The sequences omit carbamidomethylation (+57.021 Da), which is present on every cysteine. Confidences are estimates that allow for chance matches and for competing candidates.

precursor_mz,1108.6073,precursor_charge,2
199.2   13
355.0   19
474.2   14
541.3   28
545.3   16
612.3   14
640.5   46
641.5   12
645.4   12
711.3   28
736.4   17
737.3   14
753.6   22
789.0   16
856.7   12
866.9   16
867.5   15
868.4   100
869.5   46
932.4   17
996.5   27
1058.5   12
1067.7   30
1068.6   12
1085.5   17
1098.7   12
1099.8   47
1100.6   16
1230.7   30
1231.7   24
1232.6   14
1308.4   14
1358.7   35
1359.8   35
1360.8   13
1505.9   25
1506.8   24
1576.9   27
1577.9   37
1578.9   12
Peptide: [Acetyl]-ALQEGVAFQYAKPLLAAEVR (moderate)
Observed mass: 2215.200 Da
Identified fragments: a2 at 199.2; b3 at 355.0; y4 at 474.2; b5 at 541.3; y5 at 545.3; a6 at 612.3; b6 at 640.5; b6 isotope at 641.5; b7 at 711.3; y13++ at 753.6; y14++ at 789.0; y16++ at 866.9; y8 at 868.4; y8 isotope at 869.5; y9 at 996.5; y10 at 1067.7; y10 isotope at 1068.6; prec-H2O++ at 1099.8; prec-NH3++ at 1100.6; y11 at 1230.7; y11 isotope at 1231.7; y12 at 1358.7; y12 isotope at 1359.8; y13 at 1505.9; y13 isotope at 1506.8; y14 at 1576.9

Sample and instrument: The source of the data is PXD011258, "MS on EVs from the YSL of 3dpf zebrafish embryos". The sample derives from Danio rerio. Proteolysis was carried out with trypsin. MS/MS on LTQ Orbitrap, fragmentation by HCD. Fragment tolerance: 0.5 m/z.